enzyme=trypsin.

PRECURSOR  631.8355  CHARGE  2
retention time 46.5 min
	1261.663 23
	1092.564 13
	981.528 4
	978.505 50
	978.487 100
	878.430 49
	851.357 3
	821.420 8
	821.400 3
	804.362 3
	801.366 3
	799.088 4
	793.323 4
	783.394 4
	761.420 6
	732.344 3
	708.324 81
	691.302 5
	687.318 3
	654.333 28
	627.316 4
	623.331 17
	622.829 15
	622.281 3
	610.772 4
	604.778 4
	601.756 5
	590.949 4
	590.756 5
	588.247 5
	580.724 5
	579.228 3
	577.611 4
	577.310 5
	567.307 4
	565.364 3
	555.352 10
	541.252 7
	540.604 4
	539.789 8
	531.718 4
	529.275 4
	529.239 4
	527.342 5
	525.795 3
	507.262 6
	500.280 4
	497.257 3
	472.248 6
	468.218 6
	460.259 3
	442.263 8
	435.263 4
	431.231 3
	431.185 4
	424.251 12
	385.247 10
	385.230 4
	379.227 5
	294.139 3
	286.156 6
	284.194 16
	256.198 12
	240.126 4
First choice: (+57.02)-ILTGLPDTYGR (confidence 85%) / none of these (confidence 15%)
Elemental formula: C56H91N15O18; Calculated mass: 1261.6667 Da; Intensity explained: 39%; Bond coverage: 5 of 10; Observed mass: 1261.656 Da; Residues the ladder does not order: P6-R11
Fragment matches: {"256.198": "a2", "284.194": "b2", "385.247": "b3", "424.251": "b4-H2O", "442.263": "b4", "555.352": "b5", "622.829": "p-H2O++", "623.331": "p-NH3++", "691.302": "y6-NH3", "708.324": "y6", "821.420": "y7", "878.430": "y8", "1092.564": "y10"}